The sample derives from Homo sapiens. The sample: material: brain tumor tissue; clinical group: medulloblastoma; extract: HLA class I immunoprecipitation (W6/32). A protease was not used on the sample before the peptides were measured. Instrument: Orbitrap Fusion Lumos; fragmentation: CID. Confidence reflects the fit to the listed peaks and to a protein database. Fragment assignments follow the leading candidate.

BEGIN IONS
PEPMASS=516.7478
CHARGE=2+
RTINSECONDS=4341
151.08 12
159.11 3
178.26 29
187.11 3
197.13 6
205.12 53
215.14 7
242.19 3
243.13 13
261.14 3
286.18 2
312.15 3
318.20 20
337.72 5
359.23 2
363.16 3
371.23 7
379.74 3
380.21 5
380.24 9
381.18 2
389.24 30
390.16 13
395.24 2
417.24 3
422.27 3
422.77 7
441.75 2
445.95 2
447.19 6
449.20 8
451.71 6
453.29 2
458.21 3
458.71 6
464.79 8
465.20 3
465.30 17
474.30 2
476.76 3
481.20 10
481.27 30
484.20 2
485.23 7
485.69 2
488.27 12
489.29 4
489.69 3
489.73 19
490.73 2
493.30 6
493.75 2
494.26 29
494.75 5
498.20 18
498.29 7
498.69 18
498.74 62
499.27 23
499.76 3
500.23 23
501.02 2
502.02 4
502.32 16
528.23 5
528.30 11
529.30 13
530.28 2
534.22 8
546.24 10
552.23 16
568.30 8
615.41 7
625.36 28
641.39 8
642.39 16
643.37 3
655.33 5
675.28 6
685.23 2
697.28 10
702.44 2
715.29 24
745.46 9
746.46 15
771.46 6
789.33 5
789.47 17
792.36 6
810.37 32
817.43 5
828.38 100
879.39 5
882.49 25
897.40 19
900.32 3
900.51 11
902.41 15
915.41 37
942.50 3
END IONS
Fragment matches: 205.12 = y2, 318.20 = y3, 481.27 = y4, 568.30 = y5, 655.33 = y6, 465.20 = b4, 552.23 = b5, 715.29 = b6, 828.38 = b7, 915.41 = b8, 187.11 = y2-18, 447.19 = b4-18, 534.22 = b5-18, 697.28 = b6-18, 810.37 = b7-18, 897.40 = b8-18
Suggested sequence: ETFSSYISV
Est. probability: 0.99
PTMs: none
Chemical formula: C47H69N9O17
Intensity explained: 33%
From protein: Trafficking protein particle complex subunit 13 (TRAPPC13, A5PLN9)
Position in protein: 78-86
Protein's organism: Homo sapiens